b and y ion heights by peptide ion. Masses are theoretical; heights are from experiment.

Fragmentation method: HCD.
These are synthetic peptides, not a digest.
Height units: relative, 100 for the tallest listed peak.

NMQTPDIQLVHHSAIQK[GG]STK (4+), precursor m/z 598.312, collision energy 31
1) 147.113 : 28 [y1]
2) 246.091 : 19 [b2]
3) 335.193 : 8 [y3]
4) 374.149 : 12 [b3]
5) 409.740 : 5 [y6++]
6) 475.197 : 13 [b4]
7) 557.304 : 19 [y9++]
8) 568.657 : 5 [y14+++]
9) 577.330 : 17 [y4]
10) 625.834 : 24 [y10++]
11) 639.350 : 100 [y16+++]
12) 673.032 : 32 [y17+++]
13) 675.368 : 40 [y11++]
14) 687.277 : 7 [b6]
15) 705.389 : 21 [y5]
16) 731.910 : 60 [y12++]
17) 751.364 : 8 [b13++]
18) 795.939 : 35 [y13++]
19) 818.473 : 9 [y6]
20) 852.481 : 21 [y14++]
21) 909.995 : 23 [y15++]
22) 958.521 : 100 [y16++]
23) 976.542 : 22 [y8]
24) 1113.601 : 10 [y9]

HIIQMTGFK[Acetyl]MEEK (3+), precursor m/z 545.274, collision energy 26
1) 147.113 : 31 [y1]
2) 246.650 : 17 [b4++]
3) 251.150 : 13 [b2]
4) 276.155 : 13 [y2]
5) 362.694 : 19 [b6++]
6) 364.234 : 10 [b3]
7) 405.198 : 8 [y3]
8) 427.210 : 14 [y6++]
9) 455.721 : 13 [y7++]
10) 492.293 : 75 [b4]
11) 506.244 : 17 [y8++]
12) 536.238 : 39 [y4]
13) 549.792 : 3 [b9++]
14) 623.333 : 53 [b5]
15) 706.344 : 56 [y5]
16) 724.381 : 5 [b6]
17) 781.403 : 20 [b7]
18) 853.412 : 30 [y6]
19) 910.434 : 100 [y7]
20) 928.471 : 8 [b8]
21) 1011.482 : 36 [y8]
22) 1098.576 : 5 [b9]

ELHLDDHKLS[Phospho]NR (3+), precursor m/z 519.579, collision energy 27
1) 175.119 : 16 [y1]
2) 243.134 : 14 [b2]
3) 289.162 : 29 [y2]
4) 349.173 : 19 [y5++]
5) 380.193 : 53 [b3]
6) 417.703 : 100 [y6++]
7) 494.746 : 28 [b8++]
8) 532.730 : 14 [y8++]
9) 569.244 : 19 [y4]
10) 589.272 : 47 [y9++]
11) 608.304 : 21 [b5]
12) 657.801 : 46 [y10++]
13) 697.339 : 15 [y5]
14) 723.331 : 73 [b6]

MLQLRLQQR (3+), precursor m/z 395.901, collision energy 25
1) 175.119 : 2 [y1]
2) 245.132 : 5 [b2]
3) 350.714 : 3 [y5++]
4) 407.256 : 15 [y6++]
5) 471.286 : 100 [y7++]
6) 527.828 : 90 [y8++]
7) 544.320 : 2 [y4]

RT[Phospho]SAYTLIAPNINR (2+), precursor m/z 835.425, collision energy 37
1) 175.119 : 100 [y1]
2) 289.162 : 13 [y2]
3) 338.122 : 66 [b2]
4) 402.246 : 13 [y3]
5) 496.192 : 9 [b4]
6) 613.342 : 61 [y5]
7) 684.379 : 88 [y6]
8) 797.463 : 55 [y7]
9) 873.387 : 9 [b7]
10) 910.547 : 49 [y8]
11) 986.471 : 19 [b8]
12) 1011.595 : 56 [y9]
13) 1057.508 : 20 [b9]
14) 1174.658 : 42 [y10]
15) 1245.695 : 47 [y11]
16) 1332.727 : 94 [y12]

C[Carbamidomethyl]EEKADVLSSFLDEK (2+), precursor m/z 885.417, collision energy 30
1) 147.113 : 25 [y1]
2) 276.155 : 75 [y2]
3) 290.081 : 67 [b2]
4) 391.182 : 50 [y3]
5) 419.123 : 67 [b3]
6) 504.266 : 25 [y4]
7) 547.218 : 17 [b4]
8) 618.255 : 33 [b5]
9) 651.335 : 25 [y5]
10) 676.359 : 17 [y12++]
11) 733.282 : 33 [b6]
12) 738.367 : 33 [y6]
13) 740.880 : 17 [y13++]
14) 825.399 : 58 [y7]
15) 832.351 : 33 [b7]
16) 938.483 : 58 [y8]
17) 945.435 : 25 [b8]
18) 1037.551 : 25 [y9]
19) 1119.499 : 8 [b10]
20) 1152.578 : 58 [y10]
21) 1223.615 : 100 [y11]
22) 1266.567 : 17 [b11]
23) 1351.710 : 25 [y12]
24) 1480.753 : 17 [y13]
25) 1494.678 : 33 [b13]

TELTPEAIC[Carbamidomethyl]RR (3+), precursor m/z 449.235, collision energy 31
1) 175.119 : 5 [y1]
2) 231.098 : 22 [b2]
3) 338.190 : 8 [y5++]
4) 344.182 : 2 [b3]
5) 402.711 : 2 [y6++]
6) 451.237 : 50 [y7++]
7) 501.761 : 33 [y8++]
8) 558.303 : 100 [y9++]
9) 622.824 : 22 [y10++]
10) 901.467 : 2 [y7]